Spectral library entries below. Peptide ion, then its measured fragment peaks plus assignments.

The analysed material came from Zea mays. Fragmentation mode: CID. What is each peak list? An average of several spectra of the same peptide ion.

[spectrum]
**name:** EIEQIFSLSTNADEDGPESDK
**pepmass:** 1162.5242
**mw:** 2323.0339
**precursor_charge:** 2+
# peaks
mass:1448.683 height:3.3 id:b13
mass:1364.542 height:5.7 id:y13
mass:1313.555 height:3.8
mass:1279.516 height:3.9
mass:1176.461 height:5.1 id:y11
mass:1165.497 height:100.0
mass:1165.002 height:8.7
mass:1164.457 height:5.9
mass:1156.501 height:4.7
mass:1154.507 height:11.4 id:prec-NH3++ isotope
mass:1153.999 height:6.0 id:prec-NH3++
mass:1153.483 height:3.3 id:prec-H2O++
mass:1145.502 height:4.0
mass:1138.534 height:4.0
mass:1114.325 height:3.6
mass:1086.450 height:5.6
mass:1062.396 height:5.8 id:y10
mass:1043.863 height:3.3
mass:1041.939 height:6.1
mass:1041.462 height:6.2 id:y19++
mass:1032.496 height:3.5
mass:1010.266 height:3.8
mass:1006.919 height:3.9
mass:1004.443 height:3.6
mass:991.370 height:5.8 id:y9
mass:977.426 height:5.9
mass:973.337 height:4.5 id:y9-H2O
mass:960.498 height:6.5 id:b8
mass:959.428 height:4.8
mass:951.435 height:4.6
mass:946.332 height:3.8
mass:942.479 height:7.1 id:b8-H2O
mass:914.858 height:5.4
mass:903.443 height:3.3
mass:877.365 height:5.7
mass:859.425 height:3.6
mass:847.409 height:7.8 id:b7
mass:846.377 height:4.2
mass:825.278 height:5.0
mass:817.424 height:3.3
mass:782.289 height:4.0
mass:765.934 height:3.7
mass:762.362 height:4.7
mass:760.378 height:8.6 id:b6
mass:747.308 height:5.4 id:y7
mass:734.332 height:3.6
mass:733.374 height:3.6
mass:648.348 height:4.2
mass:647.276 height:4.0
mass:641.307 height:5.5
mass:632.288 height:3.6 id:y6
mass:613.310 height:15.1 id:b5
mass:595.297 height:4.9 id:b5-H2O
mass:561.281 height:3.4
mass:553.288 height:5.2
mass:500.236 height:9.9 id:b4
mass:482.215 height:4.8 id:b4-H2O
mass:452.146 height:3.4
mass:437.160 height:8.8
mass:396.195 height:3.6
mass:372.170 height:5.5 id:b3
mass:350.163 height:3.8
mass:260.155 height:3.5
mass:214.152 height:3.8
Confidence: 99%